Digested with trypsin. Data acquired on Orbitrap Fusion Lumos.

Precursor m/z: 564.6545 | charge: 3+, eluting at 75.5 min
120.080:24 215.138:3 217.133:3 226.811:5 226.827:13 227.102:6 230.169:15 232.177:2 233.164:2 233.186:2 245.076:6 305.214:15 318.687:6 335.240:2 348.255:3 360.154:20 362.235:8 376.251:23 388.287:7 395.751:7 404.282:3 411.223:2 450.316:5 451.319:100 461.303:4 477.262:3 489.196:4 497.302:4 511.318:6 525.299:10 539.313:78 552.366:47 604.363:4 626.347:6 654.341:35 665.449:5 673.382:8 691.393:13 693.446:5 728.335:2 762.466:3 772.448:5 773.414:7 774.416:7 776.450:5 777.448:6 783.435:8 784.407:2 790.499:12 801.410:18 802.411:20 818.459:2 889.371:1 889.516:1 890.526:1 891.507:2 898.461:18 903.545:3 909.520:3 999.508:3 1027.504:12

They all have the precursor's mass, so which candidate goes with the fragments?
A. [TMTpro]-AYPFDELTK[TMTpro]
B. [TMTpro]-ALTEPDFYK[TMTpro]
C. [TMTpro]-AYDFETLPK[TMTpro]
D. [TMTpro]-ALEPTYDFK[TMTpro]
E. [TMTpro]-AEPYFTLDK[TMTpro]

A = [TMTpro]-AYPFDELTK[TMTpro].

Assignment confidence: near certain
Fragment ions: 120.08 Imm-F, 215.14 internal-LT, 245.08 internal-DE, 305.21 whole tag, 348.26 a1, 360.15 internal-PFD, 376.25 b1, 451.32 y1, 489.20 internal-PFDE, 511.32 a2, 539.31 b2, 552.37 y2, 665.45 y3, 783.44 b4, 891.51 y5-H2O, 898.46 b5, 909.52 y5, 999.51 a6, 1027.50 b6